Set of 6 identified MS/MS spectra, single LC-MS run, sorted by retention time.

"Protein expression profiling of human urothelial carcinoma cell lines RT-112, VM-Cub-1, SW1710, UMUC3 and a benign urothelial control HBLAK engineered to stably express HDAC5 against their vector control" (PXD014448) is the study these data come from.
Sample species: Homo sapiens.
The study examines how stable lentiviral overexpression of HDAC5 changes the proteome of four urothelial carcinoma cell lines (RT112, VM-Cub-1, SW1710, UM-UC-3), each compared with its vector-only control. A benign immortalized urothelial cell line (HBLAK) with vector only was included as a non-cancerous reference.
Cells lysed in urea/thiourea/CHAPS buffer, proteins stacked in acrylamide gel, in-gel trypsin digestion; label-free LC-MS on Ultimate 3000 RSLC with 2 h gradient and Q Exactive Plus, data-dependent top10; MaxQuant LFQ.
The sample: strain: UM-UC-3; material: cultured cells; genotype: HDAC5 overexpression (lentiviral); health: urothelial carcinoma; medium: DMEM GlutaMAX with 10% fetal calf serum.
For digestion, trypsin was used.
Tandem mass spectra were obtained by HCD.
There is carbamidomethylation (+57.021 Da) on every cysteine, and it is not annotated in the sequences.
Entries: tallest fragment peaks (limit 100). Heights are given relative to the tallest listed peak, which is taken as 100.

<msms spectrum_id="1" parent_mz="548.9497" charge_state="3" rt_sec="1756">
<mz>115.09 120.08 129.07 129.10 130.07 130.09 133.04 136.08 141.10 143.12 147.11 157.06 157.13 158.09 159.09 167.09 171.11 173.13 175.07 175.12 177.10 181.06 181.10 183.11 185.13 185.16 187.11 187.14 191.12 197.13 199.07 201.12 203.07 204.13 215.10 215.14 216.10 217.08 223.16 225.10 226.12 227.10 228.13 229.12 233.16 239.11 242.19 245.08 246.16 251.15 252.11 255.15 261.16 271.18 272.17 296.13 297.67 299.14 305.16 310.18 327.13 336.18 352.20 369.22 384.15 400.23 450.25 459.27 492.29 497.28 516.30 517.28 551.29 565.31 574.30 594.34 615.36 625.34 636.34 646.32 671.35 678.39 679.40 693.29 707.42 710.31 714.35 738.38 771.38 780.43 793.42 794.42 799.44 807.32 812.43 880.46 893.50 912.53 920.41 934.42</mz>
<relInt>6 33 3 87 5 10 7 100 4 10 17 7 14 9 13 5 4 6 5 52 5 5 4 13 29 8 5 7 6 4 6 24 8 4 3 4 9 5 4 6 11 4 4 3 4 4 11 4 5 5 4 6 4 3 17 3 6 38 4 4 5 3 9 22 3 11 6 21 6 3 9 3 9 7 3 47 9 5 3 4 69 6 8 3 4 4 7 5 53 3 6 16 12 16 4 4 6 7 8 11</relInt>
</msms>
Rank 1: EVSEEHNLLPQPPR
Estimated confidence: confident, 99%
Formula: C71H113N21O24
Intensity explained: 22%
Fragment annotation:
158.09 y(1)-NH3
175.12 y(1)
201.12 a(2)
229.12 b(2)
255.15 y(2)-NH3
272.17 y(2)
297.67 y(5)²⁺
352.20 y(3)-NH3
369.22 y(3)
459.27 y(8)-NH3²⁺
497.28 y(4)
594.34 y(5)
707.42 y(6)
807.32 b(7)-H2O
920.41 b(8)-H2O

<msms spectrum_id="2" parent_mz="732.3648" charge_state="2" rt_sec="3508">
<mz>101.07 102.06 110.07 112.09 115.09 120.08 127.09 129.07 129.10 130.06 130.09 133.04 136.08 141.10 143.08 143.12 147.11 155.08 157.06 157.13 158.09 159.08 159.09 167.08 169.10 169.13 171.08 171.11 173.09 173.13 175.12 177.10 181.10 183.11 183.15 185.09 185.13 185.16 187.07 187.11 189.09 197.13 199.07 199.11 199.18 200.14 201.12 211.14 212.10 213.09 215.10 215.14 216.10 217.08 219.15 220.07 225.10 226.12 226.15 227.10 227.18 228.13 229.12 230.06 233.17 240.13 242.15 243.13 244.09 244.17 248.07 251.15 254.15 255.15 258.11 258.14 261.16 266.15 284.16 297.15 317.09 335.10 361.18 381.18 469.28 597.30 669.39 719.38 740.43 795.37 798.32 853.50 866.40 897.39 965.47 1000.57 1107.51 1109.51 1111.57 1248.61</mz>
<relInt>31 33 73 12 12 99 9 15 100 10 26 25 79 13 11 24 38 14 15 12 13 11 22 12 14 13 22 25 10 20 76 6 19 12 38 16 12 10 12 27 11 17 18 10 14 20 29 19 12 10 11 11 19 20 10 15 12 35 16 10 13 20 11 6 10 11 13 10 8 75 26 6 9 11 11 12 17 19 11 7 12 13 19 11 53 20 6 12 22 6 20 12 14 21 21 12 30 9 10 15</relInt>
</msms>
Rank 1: CSSEFLASLPQPK
Estimated confidence: confident, 99%
Formula: C64H102N16O21S
Intensity explained: 31%
Fragment annotation:
101.07 immonium Q
102.06 immonium E
120.08 immonium F
129.10 y(1)-H2O
130.09 y(1)-NH3
133.04 a(1)
147.11 y(1)
220.07 a(2)
226.15 y(2)-H2O
230.06 b(2)-H2O
244.17 y(2)
248.07 b(2)
317.09 b(3)-H2O
335.10 b(3)
469.28 y(4)
669.39 y(6)
740.43 y(7)
853.50 y(8)
1000.57 y(9)

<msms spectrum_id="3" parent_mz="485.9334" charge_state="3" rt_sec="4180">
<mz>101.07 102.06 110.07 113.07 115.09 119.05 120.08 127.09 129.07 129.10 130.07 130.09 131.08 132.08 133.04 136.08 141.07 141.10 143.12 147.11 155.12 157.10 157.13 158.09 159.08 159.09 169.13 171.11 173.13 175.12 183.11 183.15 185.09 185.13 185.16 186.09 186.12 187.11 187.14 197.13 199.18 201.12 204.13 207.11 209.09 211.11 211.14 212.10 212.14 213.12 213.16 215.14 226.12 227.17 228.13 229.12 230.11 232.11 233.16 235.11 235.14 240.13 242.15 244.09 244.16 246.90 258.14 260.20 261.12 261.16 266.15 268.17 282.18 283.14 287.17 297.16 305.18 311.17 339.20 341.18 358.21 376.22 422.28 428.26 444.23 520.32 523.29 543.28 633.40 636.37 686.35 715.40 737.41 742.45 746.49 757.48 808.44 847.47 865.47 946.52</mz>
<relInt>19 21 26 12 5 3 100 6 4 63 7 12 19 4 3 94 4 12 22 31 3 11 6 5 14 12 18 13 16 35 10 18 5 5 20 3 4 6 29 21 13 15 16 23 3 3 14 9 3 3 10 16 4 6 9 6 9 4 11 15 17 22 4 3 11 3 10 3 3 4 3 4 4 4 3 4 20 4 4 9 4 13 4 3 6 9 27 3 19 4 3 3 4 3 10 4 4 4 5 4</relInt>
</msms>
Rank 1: GTVAYVGATLFATGK
Estimated confidence: confident, 99%
Formula: C67H106N16O20
Intensity explained: 42%
Fragment annotation:
120.08 immonium F
129.10 y(1)-H2O
130.09 y(1)-NH3
131.08 a(2)
136.08 immonium Y
141.07 b(2)-H2O
147.11 y(1)
159.08 b(2)
186.12 y(2)-H2O
187.11 y(2)-NH3
204.13 y(2)
212.10 internal GAT-H2O
228.13 internal VGA
230.11 internal GAT
240.13 b(3)-H2O
258.14 b(3)
287.17 y(3)-H2O
305.18 y(3)
311.17 b(4)-H2O
358.21 y(4)-H2O
376.22 y(4)
523.29 y(5)
636.37 y(6)
865.47 y(9)

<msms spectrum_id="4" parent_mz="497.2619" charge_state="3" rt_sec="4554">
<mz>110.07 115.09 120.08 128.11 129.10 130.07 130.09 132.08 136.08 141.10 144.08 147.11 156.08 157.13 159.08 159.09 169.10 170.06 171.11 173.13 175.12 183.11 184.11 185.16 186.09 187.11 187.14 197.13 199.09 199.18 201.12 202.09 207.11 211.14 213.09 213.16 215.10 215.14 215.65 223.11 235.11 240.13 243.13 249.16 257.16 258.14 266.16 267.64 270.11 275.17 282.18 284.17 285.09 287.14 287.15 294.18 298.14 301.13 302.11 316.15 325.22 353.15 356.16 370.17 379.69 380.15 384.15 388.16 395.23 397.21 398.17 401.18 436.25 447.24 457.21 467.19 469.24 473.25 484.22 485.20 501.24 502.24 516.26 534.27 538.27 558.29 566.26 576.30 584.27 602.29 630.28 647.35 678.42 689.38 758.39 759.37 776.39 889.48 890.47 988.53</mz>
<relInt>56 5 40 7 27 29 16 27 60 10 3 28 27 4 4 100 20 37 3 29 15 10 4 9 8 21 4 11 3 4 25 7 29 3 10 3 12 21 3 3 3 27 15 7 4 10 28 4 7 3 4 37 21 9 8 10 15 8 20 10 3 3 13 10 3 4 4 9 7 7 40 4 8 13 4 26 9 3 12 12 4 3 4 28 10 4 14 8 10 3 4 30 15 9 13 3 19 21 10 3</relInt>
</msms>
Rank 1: WDVTVLELSYHK
Estimated confidence: confident, 99%
Formula: C70H104N16O20
Intensity explained: 40%
Fragment annotation:
110.07 immonium H
129.10 y(1)-H2O
130.09 y(1)-NH3
136.08 immonium Y
147.11 y(1)
159.09 immonium W
266.16 y(2)-H2O
267.64 y(4)²⁺
284.17 y(2)
298.14 internal DVT-H2O
302.11 b(2)
316.15 internal DVT
379.69 y(6)-H2O²⁺
388.16 internal SYH
401.18 b(3)
447.24 y(3)
484.22 b(4)-H2O
501.24 internal LSYH
516.26 y(4)-H2O
534.27 y(4)
647.35 y(5)
758.39 y(6)-H2O
759.37 y(6)-NH3
776.39 y(6)
889.48 y(7)

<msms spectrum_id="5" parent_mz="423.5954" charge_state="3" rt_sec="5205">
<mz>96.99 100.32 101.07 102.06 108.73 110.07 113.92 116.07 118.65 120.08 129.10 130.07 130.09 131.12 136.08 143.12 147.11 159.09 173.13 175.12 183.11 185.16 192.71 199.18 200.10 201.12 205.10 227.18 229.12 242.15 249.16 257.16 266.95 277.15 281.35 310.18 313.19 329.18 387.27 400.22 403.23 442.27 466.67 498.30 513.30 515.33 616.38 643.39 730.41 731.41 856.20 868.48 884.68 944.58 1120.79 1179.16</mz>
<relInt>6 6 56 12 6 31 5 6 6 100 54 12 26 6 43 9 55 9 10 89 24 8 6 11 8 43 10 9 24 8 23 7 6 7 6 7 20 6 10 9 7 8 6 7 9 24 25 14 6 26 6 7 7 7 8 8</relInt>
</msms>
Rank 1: ISLQAIQQLVR
Estimated confidence: confident, 99%
Formula: C56H101N17O16
Intensity explained: 34%
Fragment annotation:
101.07 immonium Q
173.13 a(2)
175.12 y(1)
183.11 b(2)-H2O
201.12 b(2)
257.16 y(2)-NH3
313.19 internal LQA
329.18 internal SLQ
387.27 y(3)
400.22 internal SLQA
442.27 b(4)
498.30 y(4)-NH3
513.30 b(5)
515.33 y(4)
643.39 y(5)

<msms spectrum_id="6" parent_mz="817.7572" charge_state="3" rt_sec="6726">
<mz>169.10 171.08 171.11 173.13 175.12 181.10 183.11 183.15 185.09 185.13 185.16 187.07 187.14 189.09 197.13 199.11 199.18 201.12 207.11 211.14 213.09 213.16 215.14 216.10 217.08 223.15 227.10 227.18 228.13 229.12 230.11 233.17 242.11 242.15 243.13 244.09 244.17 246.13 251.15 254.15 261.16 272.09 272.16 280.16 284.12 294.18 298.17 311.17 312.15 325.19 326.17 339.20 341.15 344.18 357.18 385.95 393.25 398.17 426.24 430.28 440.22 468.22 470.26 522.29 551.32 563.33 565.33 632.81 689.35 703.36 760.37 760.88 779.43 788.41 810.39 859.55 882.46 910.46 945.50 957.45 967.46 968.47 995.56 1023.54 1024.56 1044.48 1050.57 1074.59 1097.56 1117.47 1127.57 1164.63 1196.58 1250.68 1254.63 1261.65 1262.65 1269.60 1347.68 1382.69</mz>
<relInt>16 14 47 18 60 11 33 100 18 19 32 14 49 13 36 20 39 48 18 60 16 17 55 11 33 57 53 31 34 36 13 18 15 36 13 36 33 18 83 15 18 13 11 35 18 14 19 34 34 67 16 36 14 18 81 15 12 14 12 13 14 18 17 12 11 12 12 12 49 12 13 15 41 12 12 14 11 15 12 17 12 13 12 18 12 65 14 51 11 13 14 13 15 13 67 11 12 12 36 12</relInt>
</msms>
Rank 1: GIASLTAASTPLNPLSFQCEFVK
Estimated confidence: probable, 90%
Formula: C110H175N27O34S
Intensity explained: 14%
Fragment annotation:
171.11 b(2)
197.13 y(3)²⁺
242.15 b(3)
311.17 b(4)-H2O
393.25 y(3)
522.29 y(4)
810.39 y(6)
910.46 y(16)-H2O²⁺
957.45 y(7)
1044.48 y(8)
1254.63 y(10)